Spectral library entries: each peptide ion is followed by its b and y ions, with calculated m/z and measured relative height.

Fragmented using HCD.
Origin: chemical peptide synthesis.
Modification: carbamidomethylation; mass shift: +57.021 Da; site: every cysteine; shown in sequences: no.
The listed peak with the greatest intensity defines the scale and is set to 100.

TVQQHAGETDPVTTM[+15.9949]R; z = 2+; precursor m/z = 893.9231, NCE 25
594.299:33 b5;
665.337:44 b6;
665.806:11 y12^2;
720.371:100 y6;
729.836:11 y13^2;
793.865:44 y14^2;
851.401:22 b8;
1067.475:78 b10;
1122.510:44 y10;
1193.547:33 y11;
1263.596:11 b12;
1330.606:11 y12

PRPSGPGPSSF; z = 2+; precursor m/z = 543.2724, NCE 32
166.086:34 y1;
253.118:36 y2;
254.161:46 b2;
296.664:4 b6^2;
325.174:18 b7^2;
373.701:24 b8^2;
417.217:17 b9^2;
437.203:18 y4;
438.246:9 b4;
460.733:9 b10^2;
494.225:4 y5;
495.267:29 b5;
591.277:11 y6;
592.320:3 b6;
648.299:6 y7;
649.342:100 b7;
832.384:19 y9;
833.426:26 b9;
920.458:11 b10;
988.485:4 y10

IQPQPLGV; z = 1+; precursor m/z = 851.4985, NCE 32
242.150:14 b2;
288.192:4 y3;
339.203:3 b3;
385.245:100 y4;
467.261:2 b4;
513.303:3 y5;
610.356:36 y6

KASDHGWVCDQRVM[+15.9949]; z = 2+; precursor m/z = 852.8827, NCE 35
166.053:18 y1;
200.139:9 b2;
265.122:8 y2;
287.171:11 b3;
402.198:65 b4;
421.223:8 y3;
539.257:60 b5;
549.281:100 y4;
578.746:2 b10^2;
596.279:23 b6;
642.775:2 b11^2;
652.287:21 y10^2;
664.308:9 y5;
709.801:2 y11^2;
720.826:19 b12^2;
753.317:15 y12^2;
770.360:8 b13^2;
782.358:22 b7;
788.835:11 y13^2;
824.339:26 y6;
881.426:15 b8;
923.407:20 y7;
1041.457:3 b9;
1109.487:10 y8;
1156.484:25 b10;
1166.508:23 y9;
1284.543:1 b11;
1303.567:5 y10

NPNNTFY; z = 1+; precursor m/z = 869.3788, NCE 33
182.081:7 y1;
212.103:100 b2;
326.146:78 b3;
329.150:25 y2;
440.189:36 b4;
541.237:31 b5;
755.336:17 y6

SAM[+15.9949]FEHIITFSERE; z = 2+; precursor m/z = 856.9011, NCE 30
148.060:4 y1;
159.076:8 b2;
304.162:14 y2;
306.112:22 b3;
433.204:4 y3;
453.180:8 b4;
520.236:20 y4;
566.293:20 y9^2;
582.223:10 b5;
630.815:4 y10^2;
667.305:20 y5;
704.349:8 y11^2;
719.282:28 b6;
768.352:68 y6;
777.867:14 y12^2;
783.375:6 b13^2;
813.385:4 y13^2;
832.366:22 b7;
881.436:100 y7;
945.450:10 b8;
994.520:50 y8;
1046.498:4 b9;
1131.579:48 y9;
1260.622:18 y10;
1407.690:12 y11

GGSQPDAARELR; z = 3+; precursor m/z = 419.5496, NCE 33
115.050:6 b2;
175.119:8 y1;
202.082:3 b3;
288.203:6 y2;
322.696:2 y5^2;
358.214:52 y6^2;
415.728:10 y7^2;
417.246:3 y3;
464.254:100 y8^2;
528.283:4 y9^2;
571.799:8 y10^2

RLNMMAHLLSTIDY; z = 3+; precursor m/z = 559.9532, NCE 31
182.081:95 y1;
297.108:59 y2;
427.710:85 b7^2;
484.252:100 b8^2;
515.276:1 b4;
540.794:82 b9^2;
584.310:25 b10^2;
634.834:9 b11^2;
646.316:3 b5;
691.376:2 b12^2;
717.353:12 b6;
748.889:38 b13^2;
854.412:11 b7;
967.496:6 b8;
1080.580:2 b9

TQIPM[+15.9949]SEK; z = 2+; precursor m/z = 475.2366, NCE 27
147.113:1 y1;
230.114:100 b2;
304.141:4 y5^2;
343.198:15 b3;
360.683:1 y6^2;
363.187:2 y3;
424.713:1 y7^2;
510.223:2 y4;
607.276:91 y5;
720.360:60 y6;
848.418:1 y7

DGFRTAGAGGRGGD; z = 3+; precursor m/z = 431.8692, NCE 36
134.045:6 y1;
173.056:4 b2;
191.066:2 y2;
231.109:2 y5^2;
248.088:2 y3;
259.620:4 y6^2;
295.138:2 y7^2;
404.189:4 y4;
461.210:17 y5;
476.225:9 b4;
487.742:11 y11^2;
518.232:100 y6;
552.271:3 b12^2;
561.276:20 y12^2;
577.273:7 b5;
589.269:17 y7;
589.787:9 y13^2;
646.290:31 y8;
648.310:4 b6;
705.331:20 b7;
717.327:5 y9;
818.375:5 y10

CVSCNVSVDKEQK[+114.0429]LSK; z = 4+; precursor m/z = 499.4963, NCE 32
147.113:10 y1;
197.127:2 y4^3;
234.145:16 y2;
260.106:16 b2;
347.138:13 b3;
347.229:7 y3;
396.891:2 y9^3;
487.785:17 y7^2;
507.169:8 b4;
545.299:37 y8^2;
589.367:7 y4;
594.833:29 y9^2;
621.212:24 b5;
638.349:100 y10^2;
687.883:6 y11^2;
717.425:7 y5;
720.280:2 b6;
846.468:18 y6;
974.563:7 y7;
1089.590:13 y8